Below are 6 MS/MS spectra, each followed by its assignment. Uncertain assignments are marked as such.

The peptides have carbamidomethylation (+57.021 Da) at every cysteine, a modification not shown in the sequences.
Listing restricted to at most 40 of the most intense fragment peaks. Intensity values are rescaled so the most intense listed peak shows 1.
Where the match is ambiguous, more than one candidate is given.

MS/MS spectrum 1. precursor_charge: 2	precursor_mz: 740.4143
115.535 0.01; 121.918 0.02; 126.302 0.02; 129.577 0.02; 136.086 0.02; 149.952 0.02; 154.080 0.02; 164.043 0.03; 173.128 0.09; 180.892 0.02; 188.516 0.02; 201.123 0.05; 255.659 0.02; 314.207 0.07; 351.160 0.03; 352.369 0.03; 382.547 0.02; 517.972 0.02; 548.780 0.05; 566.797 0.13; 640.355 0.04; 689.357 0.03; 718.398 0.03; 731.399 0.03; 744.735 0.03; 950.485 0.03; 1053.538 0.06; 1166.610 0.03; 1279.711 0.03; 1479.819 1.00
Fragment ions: 1053.538 y9; 1166.610 y10; 1279.711 y11; 640.355 y11 2+; 201.123 b2; 314.207 b3; 173.128 a2; 1479.819 parent
Candidates, best first: {"TVLIMELINNVAK with a sodium ion in place of a proton (+21.982 Da); the site is not settled": "tentative"}

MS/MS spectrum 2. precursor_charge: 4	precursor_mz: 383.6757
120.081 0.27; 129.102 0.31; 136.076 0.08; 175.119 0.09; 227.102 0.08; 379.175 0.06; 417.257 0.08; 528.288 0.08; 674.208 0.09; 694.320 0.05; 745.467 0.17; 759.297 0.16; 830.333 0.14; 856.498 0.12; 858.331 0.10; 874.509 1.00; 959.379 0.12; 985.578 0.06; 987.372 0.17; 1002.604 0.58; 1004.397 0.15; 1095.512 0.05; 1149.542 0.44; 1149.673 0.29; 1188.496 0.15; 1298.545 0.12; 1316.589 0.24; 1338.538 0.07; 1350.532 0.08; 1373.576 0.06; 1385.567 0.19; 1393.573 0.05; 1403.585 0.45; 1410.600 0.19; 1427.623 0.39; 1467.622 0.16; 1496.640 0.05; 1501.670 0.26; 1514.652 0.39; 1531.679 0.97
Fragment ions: no ion series assigned
Candidates, best first: unassigned

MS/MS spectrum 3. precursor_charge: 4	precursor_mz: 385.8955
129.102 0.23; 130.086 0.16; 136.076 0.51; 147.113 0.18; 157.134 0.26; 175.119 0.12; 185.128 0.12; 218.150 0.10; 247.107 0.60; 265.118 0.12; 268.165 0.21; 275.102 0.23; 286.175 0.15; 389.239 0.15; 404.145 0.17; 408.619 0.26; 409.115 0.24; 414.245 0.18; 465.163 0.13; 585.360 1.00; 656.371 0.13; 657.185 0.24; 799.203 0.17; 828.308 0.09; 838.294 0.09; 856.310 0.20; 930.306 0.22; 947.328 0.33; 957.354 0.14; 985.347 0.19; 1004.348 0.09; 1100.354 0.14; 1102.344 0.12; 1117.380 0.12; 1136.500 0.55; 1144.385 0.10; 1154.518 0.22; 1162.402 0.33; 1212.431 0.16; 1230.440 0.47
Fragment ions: 147.113 y1; 218.150 y2; 947.328 y7; 129.102 y1-H2O; 130.086 y1-NH3; 408.619 y6-H2O 2+; 409.115 y6-NH3 2+; 930.306 y7-NH3; 465.163 y7-H2O 2+; 1230.440 y10-H2O; 275.102 b2-H2O; 404.145 b3-H2O; 985.347 b8-H2O; 265.118 a2; 268.165 ATL-H2O internal; 286.175 ATL internal; 136.076 imm(Y)
Candidates, best first: {"EYEATLEECCAK plus a calcium ion in place of two protons (+37.947 Da), site not determined": "tentative"}

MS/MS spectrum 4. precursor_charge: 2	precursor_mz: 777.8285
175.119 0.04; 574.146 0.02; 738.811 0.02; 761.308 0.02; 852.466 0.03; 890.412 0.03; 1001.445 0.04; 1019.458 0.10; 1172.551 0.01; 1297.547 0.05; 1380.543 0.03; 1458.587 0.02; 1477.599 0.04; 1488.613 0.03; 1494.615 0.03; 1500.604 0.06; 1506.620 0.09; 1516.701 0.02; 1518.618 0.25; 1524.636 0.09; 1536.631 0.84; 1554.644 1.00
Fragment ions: 175.119 y1; 852.466 y8; 1019.458 y9; 1297.547 y11; 1380.543 b12; 1001.445 y9-H2O; 1554.644 parent
Candidates, best first: {"QEYDESGPSIVHR and a calcium ion in place of two protons (+37.947 Da), position not fixed by the fragments": "tentative"}

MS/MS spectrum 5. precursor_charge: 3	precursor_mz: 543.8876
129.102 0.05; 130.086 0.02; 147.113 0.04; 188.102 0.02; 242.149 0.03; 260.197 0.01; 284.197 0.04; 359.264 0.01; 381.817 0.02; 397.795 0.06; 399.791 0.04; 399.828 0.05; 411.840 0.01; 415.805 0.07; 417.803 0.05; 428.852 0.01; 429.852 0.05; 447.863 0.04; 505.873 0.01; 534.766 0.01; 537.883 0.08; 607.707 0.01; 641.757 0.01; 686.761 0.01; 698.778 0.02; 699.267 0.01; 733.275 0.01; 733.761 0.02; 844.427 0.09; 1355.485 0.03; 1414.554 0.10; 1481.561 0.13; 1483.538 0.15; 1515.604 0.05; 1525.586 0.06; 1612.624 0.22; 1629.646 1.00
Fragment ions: 147.113 y1; 1414.554 y13; 1515.604 y14; 505.873 y14 3+; 1355.485 b13; 1483.538 b14; 129.102 y1-H2O; 130.086 y1-NH3; 641.757 y12-NH3 2+; 698.778 y13-H2O 2+; 699.267 y13-NH3 2+; 188.102 a2; 537.883 parent-H2O 3+; 1629.646 parent
Candidates, best first: {"NTDQASMPDNTAAQK plus a calcium ion in place of two protons (+37.947 Da), site not determined": "doubtful"}

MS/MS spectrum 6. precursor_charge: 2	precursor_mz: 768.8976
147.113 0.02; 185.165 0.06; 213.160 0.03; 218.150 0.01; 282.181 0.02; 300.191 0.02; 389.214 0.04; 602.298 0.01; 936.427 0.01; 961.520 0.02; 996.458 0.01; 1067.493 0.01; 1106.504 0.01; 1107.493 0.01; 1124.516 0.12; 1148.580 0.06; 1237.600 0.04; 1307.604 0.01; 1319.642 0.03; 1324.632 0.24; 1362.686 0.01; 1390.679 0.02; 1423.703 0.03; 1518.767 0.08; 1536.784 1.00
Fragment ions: 147.113 y1; 218.150 y2; 389.214 y4; 996.458 y9; 1067.493 y10; 1124.516 y11; 1237.600 y12; 1324.632 y13; 1423.703 y14; 213.160 b2; 300.191 b3; 1148.580 b11; 1319.642 b13; 1390.679 b14; 1106.504 y11-H2O; 1107.493 y11-NH3; 1307.604 y13-NH3; 282.181 b3-H2O; 185.165 a2; 1362.686 a14; 1536.784 parent
Candidates, best first: {"LVSIGAEEIVDGNAK with a sodium ion in place of a proton (+21.982 Da); the site is not settled": "fairly confident"}
Species: Homo sapiens

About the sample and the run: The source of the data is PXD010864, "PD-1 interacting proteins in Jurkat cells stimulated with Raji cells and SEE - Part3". The sample is from Homo sapiens. Affinity purification-mass spectrometry of Twin-Strep-tagged PD-1 expressed in Jurkat T cells to define the PD-1 interactome after contact with Raji B cells, with or without PD-L1 and the superantigen SEE. Cells were lysed before or 2 and 5 min after contact, with untagged PD-1 Jurkat cells as specificity controls, in three biological replicates. The runs here are peak lists from data-dependent runs used for spectral library building. Protease: trypsin. The data come from Orbitrap Fusion Lumos. The peak lists were processed by MaxQuant, which moves fragments of known charge to their 1+ m/z.